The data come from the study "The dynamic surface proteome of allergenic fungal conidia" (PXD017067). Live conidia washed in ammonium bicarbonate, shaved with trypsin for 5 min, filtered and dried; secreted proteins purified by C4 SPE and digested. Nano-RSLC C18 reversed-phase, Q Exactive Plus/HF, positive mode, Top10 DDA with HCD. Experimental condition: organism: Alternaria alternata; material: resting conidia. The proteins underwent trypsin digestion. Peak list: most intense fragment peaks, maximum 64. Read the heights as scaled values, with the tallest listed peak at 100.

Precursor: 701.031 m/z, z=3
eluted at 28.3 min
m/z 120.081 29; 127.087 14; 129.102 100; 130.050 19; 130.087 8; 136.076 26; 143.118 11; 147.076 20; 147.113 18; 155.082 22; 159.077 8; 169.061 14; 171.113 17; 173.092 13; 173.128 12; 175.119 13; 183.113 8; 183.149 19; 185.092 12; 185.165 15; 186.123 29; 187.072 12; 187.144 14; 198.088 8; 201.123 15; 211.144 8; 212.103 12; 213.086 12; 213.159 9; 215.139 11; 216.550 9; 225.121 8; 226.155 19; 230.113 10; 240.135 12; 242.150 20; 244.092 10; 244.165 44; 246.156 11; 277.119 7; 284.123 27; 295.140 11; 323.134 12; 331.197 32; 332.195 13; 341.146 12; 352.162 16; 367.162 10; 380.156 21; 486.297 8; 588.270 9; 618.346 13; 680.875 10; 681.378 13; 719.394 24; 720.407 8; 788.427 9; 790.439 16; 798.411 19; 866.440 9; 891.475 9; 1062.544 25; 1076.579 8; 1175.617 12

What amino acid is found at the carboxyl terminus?
Residue: lysine (K).

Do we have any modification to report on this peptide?
No modifications to list.

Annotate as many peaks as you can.
147.113 → y1
244.165 → y2
331.197 → y3
618.346 → y6
719.394 → y7
891.475 → y9
1062.544 → y11
1175.617 → y12
680.875 → y14++
187.072 → b2
244.092 → b3
341.146 → b4
129.102 → y1-H2O
130.087 → y1-NH3
226.155 → y2-H2O
169.061 → b2-H2O
323.134 → b4-H2O
380.156 → b5-H2O
159.077 → a2
212.103 → int. GGP
284.123 → int. PGE
681.378 → y14++ iso1

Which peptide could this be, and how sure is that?
EGGPGETIGKLGNTATSTVSPK
Confidence in the match: very high
Runners-up: none close